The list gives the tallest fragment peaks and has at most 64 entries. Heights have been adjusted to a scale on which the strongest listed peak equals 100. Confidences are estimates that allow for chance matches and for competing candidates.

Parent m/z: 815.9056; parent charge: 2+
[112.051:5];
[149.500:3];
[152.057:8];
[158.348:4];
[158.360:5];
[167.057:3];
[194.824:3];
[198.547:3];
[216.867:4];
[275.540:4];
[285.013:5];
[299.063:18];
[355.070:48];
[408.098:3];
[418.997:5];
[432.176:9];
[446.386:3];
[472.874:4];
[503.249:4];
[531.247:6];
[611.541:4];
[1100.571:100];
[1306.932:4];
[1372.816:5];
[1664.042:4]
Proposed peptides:
1. STENVPSTAVNNELR	weak, 60%
Precursor neutral mass: 1629.797 Da
Peak identities:
  432.176 b_4
  503.249 a_5
  531.247 b_5
  1100.571 y_10

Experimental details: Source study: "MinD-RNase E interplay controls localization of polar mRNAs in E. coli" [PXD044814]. Sample origin: Escherichia coli. The sample: strain: chi1488 (minicell-producing); material: minicells (cell poles); extract: anti-GFP pull-down of MS2-GFP-bound RNA, on-bead tryptic digest. Proteolysis: trypsin. Instrument used: Q Exactive Plus. Note that fragments of known charge are reported as if singly charged.